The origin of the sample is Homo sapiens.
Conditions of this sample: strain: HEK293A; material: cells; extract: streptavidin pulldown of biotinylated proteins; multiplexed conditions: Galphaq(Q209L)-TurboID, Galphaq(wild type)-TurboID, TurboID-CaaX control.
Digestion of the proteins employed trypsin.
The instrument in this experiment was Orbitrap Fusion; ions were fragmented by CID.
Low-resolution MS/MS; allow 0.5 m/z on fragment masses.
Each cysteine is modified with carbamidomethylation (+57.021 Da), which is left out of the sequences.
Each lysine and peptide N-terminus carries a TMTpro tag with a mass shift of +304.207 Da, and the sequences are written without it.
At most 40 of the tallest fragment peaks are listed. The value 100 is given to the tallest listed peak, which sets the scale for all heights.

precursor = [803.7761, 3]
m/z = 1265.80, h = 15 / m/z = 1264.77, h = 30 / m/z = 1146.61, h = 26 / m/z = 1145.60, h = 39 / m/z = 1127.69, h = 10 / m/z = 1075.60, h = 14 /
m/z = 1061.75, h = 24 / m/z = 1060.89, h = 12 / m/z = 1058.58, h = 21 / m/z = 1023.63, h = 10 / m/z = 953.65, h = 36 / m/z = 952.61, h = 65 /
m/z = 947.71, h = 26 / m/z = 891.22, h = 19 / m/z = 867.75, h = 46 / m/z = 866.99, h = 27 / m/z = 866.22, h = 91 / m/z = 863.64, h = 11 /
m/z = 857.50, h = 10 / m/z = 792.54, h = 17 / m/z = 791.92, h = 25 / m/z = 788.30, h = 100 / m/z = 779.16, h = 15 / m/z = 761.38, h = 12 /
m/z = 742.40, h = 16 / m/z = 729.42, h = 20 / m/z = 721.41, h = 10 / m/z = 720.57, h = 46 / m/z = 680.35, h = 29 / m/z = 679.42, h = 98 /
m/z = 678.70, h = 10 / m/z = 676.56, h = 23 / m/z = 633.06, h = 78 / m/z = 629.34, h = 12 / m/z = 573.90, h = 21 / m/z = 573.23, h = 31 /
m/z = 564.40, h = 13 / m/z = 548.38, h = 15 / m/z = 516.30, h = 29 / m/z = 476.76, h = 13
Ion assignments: y4 (516.30) | y5 (629.34) | y6 (742.40) | y8 (952.61) | y8++ (476.76) | y9 (1023.63) | y12 (1264.77) | y12++ (633.06) | y13++ (676.56) | y17++ (866.22) | b3 (679.42) | b7 (1058.58) | b8 (1145.60) | b12++ (729.42) | b15++ (891.22) | b16++ (947.71) | b8-H2O (1127.69) | b12-H2O++ (720.57) | b3 isotope (680.35) | y8 isotope (953.65) | b8 isotope (1146.61) | y12 isotope (1265.80)
Candidate: CLTPPGQSPGSAPIIININR (90%)
Chemical formula: C99[13C]7H178N28[15N]2O31S
Share of listed intensity explained: 64%
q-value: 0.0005
Species: Homo sapiens
Precursor neutral mass: 2408.306 Da
Residues whose order the peaks leave open: C1-T3, P4-Q7, P9-S11, P13-I14, N17-R20